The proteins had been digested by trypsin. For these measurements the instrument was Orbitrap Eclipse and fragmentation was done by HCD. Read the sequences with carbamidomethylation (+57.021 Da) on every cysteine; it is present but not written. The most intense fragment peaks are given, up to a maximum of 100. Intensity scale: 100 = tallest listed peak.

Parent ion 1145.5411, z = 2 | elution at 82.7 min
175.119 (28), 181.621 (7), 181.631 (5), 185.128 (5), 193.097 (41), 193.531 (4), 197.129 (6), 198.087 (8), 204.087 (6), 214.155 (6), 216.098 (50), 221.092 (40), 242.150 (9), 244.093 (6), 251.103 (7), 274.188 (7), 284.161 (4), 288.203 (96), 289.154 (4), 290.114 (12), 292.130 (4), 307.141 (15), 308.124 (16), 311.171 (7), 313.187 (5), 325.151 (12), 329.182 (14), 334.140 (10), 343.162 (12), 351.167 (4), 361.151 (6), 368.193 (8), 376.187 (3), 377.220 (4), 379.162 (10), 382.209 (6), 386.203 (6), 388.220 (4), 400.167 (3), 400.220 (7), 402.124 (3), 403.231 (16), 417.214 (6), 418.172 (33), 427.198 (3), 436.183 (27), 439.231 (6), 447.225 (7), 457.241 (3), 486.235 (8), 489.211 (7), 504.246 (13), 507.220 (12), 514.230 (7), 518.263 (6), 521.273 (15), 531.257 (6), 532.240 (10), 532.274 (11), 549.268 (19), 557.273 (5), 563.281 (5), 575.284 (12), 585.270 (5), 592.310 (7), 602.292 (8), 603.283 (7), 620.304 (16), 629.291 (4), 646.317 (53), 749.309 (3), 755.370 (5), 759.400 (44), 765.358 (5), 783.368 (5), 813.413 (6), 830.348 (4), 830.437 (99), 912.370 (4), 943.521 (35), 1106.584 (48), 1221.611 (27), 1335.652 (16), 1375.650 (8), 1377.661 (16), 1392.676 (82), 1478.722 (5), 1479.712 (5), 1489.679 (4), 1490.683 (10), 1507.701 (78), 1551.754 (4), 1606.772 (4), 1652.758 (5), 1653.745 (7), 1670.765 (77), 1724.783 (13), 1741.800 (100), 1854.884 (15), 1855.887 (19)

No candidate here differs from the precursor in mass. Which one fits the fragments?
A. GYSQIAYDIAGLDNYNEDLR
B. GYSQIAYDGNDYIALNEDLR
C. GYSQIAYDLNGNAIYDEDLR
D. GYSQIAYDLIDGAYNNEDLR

The answer is B.

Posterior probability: 0.99
Interpreted peaks: 1741.800 is y15, 830.437 is y7, 288.203 is y2, 1392.676 is y12, 1507.701 is y13, 1670.765 is y14, 646.317 is y5, 216.098 is int(SQ), 1106.584 is y9, 759.400 is y6, 193.097 is a2, 221.092 is b2, 943.521 is y8, 418.172 is b4-H2O, 175.119 is y1, 1221.611 is y10, 436.183 is b4, 549.268 is b5, 1855.887 is y16 13C, 403.231 is y3, 620.304 is b6, 1335.652 is y11, 308.124 is b3, 521.273 is a5, 1854.884 is y16, 329.182 is int(SQI), 1724.783 is y15-NH3, 290.114 is b3-H2O, 532.274 is y4, 379.162 is int(YSQ), 1490.683 is y13-NH3, 532.240 is b5-NH3, 242.150 is int(QI), 198.087 is int(SQ-H2O), 602.292 is b6-H2O, 1375.650 is y12-NH3, 400.220 is int(SQIA), 251.103 is int(YS), 1653.745 is y14-NH3, 311.171 is int(SQI-H2O), 603.283 is b6-NH3, 592.310 is a6, 531.257 is b5-H2O, 361.151 is int(YSQ-H2O), 214.155 is int(QI-CO), 244.093 is int(NE), 386.203 is y3-NH3, 813.413 is y7-NH3, 1652.758 is y14-H2O, 783.368 is b7, 185.128 is int(IA), 313.187 is int(QIA), 755.370 is a7, 765.358 is b7-H2O, 629.291 is y5-NH3, 1489.679 is y13-H2O, 402.124 is int(DGND)